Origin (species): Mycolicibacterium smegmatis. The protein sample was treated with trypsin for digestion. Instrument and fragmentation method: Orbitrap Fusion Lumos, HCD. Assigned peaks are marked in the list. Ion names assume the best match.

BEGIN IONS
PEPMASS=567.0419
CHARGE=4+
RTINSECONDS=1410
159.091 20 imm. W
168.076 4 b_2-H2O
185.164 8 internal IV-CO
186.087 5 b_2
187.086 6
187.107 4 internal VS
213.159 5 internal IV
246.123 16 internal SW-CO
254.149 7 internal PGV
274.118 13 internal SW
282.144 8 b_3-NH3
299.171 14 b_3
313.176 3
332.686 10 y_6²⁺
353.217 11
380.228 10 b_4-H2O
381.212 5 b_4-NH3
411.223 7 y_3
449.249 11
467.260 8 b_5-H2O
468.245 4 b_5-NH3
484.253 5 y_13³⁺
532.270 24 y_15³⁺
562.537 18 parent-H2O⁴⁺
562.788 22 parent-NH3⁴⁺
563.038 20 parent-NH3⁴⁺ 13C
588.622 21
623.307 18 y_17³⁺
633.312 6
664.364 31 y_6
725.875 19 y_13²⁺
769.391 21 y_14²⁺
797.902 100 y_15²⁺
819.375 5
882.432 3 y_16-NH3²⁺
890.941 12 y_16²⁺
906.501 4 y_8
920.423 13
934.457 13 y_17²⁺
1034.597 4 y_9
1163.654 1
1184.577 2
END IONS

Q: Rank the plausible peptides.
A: QGIVSWGSGC(cam)AQKNKPGVYTK (prob. 0.99)

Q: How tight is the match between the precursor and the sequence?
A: Calc. m/z 567.0416, error +0.6 ppm.